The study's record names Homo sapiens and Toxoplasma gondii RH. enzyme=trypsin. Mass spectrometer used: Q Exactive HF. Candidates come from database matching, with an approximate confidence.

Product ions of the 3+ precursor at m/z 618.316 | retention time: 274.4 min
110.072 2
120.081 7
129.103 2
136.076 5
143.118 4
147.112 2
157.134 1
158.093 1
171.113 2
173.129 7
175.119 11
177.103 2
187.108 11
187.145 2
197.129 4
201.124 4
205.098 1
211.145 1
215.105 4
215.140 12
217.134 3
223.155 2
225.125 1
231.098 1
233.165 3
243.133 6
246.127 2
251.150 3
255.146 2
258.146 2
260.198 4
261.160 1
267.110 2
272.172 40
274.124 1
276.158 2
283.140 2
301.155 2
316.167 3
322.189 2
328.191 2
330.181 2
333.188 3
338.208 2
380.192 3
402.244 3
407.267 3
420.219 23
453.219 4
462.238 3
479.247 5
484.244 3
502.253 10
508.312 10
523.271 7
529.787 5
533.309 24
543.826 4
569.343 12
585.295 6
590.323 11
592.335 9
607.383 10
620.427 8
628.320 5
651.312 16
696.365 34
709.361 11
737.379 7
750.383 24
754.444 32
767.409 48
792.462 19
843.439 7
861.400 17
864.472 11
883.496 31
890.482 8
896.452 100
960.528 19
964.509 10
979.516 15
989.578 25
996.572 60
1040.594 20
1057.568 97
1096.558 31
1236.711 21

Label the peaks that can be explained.
y8 896.452
y7 767.409
y6 696.365
y10 1096.558
y7-NH3 750.383
y5 533.309
y4 420.219
y1 175.119
a2 187.108
immonium Y 136.076
b2 215.105
y3 333.188
y3-NH3 316.167
AQT internal 301.155
y5-H2O++ 258.146
b3 328.191
AQT-H2O internal 283.140
y1-NH3 158.093

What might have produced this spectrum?
DVLTEAQTVEAYLSSAR (confident, 99%)

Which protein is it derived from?
Putative transmembrane protein (BN1205_015760, B9Q589, Toxoplasma gondii), residues 248 to 264.

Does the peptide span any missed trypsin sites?
No missed cleavages.

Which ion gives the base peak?
m/z: 896.452 | Ion: y8 | Description: the last 8 residues (EAYLSSAR), charge 1+